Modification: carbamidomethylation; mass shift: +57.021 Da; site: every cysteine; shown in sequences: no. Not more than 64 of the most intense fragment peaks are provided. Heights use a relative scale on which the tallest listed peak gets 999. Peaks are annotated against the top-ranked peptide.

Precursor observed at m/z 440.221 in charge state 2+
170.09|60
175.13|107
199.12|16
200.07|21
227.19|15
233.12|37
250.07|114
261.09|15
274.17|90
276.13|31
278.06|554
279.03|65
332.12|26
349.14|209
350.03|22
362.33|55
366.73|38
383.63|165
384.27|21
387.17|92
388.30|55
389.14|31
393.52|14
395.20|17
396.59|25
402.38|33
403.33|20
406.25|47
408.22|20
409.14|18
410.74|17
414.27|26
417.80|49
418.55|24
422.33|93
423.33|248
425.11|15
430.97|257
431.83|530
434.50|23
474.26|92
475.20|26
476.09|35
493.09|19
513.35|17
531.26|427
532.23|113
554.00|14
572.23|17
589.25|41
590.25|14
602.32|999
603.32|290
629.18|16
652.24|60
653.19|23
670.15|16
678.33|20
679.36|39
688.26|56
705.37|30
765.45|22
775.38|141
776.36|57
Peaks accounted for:
175.13,y1 +R
274.17,y2 +V
387.17,y3 +L
474.26,y4 +S
531.26,y5 +G
602.32,y6 +A
765.45,y7 +M[Dioxidation]
383.63,y7++
278.06,b2 +NM[Dioxidation]
349.14,b3 +A
406.25,b4 +G
705.37,b7 +SLV
332.12,b3-NH3
476.09,b5-NH3
589.25,b6-NH3
688.26,b7-NH3
250.07,a2
430.97,parent-H2O++
350.03,b3 isotope
532.23,y5 isotope
590.25,b6-NH3 isotope
603.32,y6 isotope
ID: NM[Dioxidation]AGSLVR, probability 90%
Formula: C34H62N12O13S
Monoisotopic mass: 878.4280 Da
Share of listed intensity explained: 64%
Bond coverage: 7 of 7
Protein match: Large ribosomal subunit protein bL17 (rplQ, P0AG46)
Residues: 23-30
Taxon: Escherichia coli
Observed mass: 878.427 Da
Order not shown by the fragments: none

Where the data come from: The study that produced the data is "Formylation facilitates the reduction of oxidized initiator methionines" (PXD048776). The sample analysed here came from Escherichia coli. Sample details: method: C18 nanoLC, Orbitrap Fusion Lumos, positive mode, DDA CID. Peptides were produced with trypsin as the protease. The spectra were recorded with CID fragmentation. MS2 resolution: low (0.5 m/z tolerance).